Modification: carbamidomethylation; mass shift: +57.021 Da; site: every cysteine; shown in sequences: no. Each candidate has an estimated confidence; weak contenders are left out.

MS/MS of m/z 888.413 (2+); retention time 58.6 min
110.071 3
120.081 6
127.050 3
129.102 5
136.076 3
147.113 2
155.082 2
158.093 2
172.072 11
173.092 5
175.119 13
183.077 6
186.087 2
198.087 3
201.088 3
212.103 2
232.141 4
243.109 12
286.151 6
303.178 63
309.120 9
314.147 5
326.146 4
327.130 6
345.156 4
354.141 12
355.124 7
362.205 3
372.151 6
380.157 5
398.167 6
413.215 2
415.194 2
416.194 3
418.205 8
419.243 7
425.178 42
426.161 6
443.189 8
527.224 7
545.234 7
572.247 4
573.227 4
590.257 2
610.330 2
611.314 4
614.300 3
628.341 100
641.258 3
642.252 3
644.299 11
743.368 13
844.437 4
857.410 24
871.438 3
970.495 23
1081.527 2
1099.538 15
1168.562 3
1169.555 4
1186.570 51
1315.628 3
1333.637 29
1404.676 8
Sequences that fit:
1. EAGNAFSELNDPIDQR (prob. 99%)
Intensity explained: 82%
Source protein: Lysine--tRNA ligase (lysS, A0A857DGK2)
Species: Dehalobacter restrictus
Observed mass: 1774.811 Da
Interpreted peaks: 175.119 = y_1, 303.178 = y_2, 418.205 = y_3, 628.341 = y_5, 743.368 = y_6, 857.410 = y_7, 970.495 = y_8, 1099.538 = y_9, 1186.570 = y_10, 1333.637 = y_11, 1404.676 = y_12, 201.088 = b_2, 372.151 = b_4, 443.189 = b_5, 590.257 = b_6, 158.093 = y_1-NH3, 286.151 = y_2-NH3, 610.330 = y_5-H2O, 611.314 = y_5-NH3, 1081.527 = y_9-H2O, 1168.562 = y_10-H2O, 1315.628 = y_11-H2O, 183.077 = b_2-H2O, 354.141 = b_4-H2O, 355.124 = b_4-NH3, 425.178 = b_5-H2O, 426.161 = b_5-NH3, 572.247 = b_6-H2O, 573.227 = b_6-NH3, 173.092 = a_2, 415.194 = a_5, 172.072 = internal-GN, 186.087 = internal-NA, 243.109 = internal-AGN, 314.147 = internal-AGNA, 327.130 = internal-NDP, 120.081 = imm(F)

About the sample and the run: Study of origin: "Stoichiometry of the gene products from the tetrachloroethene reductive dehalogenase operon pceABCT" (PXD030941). Species of origin: Dehalobacter restrictus. Cell-free extracts and soluble and membrane fractions from cultures grown on H2 with tetrachloroethene were analysed by discovery shotgun proteomics. These runs guided peptide selection for a targeted, heavy-peptide quantification. Enzyme: trypsin. Run on Orbitrap Exploris 480, fragmented with HCD.